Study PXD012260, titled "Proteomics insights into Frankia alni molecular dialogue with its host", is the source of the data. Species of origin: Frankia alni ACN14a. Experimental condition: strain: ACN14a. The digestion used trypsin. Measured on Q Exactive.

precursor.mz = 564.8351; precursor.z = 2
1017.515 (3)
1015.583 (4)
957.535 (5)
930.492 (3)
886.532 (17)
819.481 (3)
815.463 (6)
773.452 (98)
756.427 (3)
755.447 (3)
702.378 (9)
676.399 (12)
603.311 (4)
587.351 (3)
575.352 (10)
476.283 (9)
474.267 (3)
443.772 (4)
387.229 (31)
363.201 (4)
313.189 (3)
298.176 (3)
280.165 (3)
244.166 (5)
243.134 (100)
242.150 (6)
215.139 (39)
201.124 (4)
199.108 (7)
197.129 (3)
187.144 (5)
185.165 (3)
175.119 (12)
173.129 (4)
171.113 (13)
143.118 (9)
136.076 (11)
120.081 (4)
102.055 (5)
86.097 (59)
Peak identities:
- y1 +R, 175.119
- y3 +TS, 363.201
- y4 +I, 476.283
- y5 +V, 575.352
- y6 +T, 676.399
- y7 +P, 773.452
- y7++, 387.229
- y8 +I, 886.532
- y8++, 443.772
- y9 +E, 1015.583
- b2 +IE, 243.134
- y7-H2O, 755.447
- y7-NH3, 756.427
- a2, 215.139
- PT-CO internal, 171.113
- PT internal, 199.108
- PTV-H2O internal, 280.165
- PTV internal, 298.176
- immonium L/I, 86.097
- immonium E, 102.055
Candidate peptides: {"IEIPTVITSR": "very strong, 99%"}
Theoretical neutral mass: 1127.6550 Da
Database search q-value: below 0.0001
Protein match: Acetyltranferase (FRAAL0629, Q0RT00)
Precursor neutral mass: 1127.656 Da
Another precursor seems to contribute: LSDLDLALDR (2+), giving b2 201.124, y4 474.267, y5 587.351, y6 702.378, y7 815.463, y8 930.492, y9 1017.515